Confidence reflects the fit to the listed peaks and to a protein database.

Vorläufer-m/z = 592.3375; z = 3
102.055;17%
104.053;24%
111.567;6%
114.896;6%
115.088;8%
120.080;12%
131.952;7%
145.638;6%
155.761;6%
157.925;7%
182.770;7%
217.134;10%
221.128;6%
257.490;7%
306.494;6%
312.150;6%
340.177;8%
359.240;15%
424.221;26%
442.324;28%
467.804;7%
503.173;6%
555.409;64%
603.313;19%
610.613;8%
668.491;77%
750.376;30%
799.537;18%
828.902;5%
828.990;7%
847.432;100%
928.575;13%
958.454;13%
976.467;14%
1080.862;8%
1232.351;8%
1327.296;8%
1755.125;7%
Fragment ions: y3 (359.240); y5 (603.313); y6 (750.376); y7 (847.432); y7^2 (424.221); y8 (976.467); b2 (442.324); b3 (555.409); b4 (668.491); b5 (799.537); b6 (928.575); y8-H2O (958.454); imm(E) (102.055); imm(M) (104.053); imm(F) (120.080)
Matches:
* [+229.1629]-LVILMEPFEDALR	99%
Molecular formula: C79[13C]4H136N17[15N]O22S; Monoisotopic mass: 1773.9902 Da; Backbone bonds with an ion: 8 of 12; Source protein: Long-chain-fatty-acid--CoA ligase 6 (Acsl6, Q91WC3); Location: 223-235; Organism: Mus musculus; Order not shown by the fragments: L1-V2, E9-D10, A11-R13

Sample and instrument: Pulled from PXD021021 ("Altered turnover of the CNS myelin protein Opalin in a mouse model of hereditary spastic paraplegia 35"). Sampled organism(s): Mus musculus. Enzyme used for proteolysis: trypsin. The data come from LTQ Orbitrap Velos. Multiply charged fragments may be listed at their singly charged m/z, since the data were charge-deconvoluted.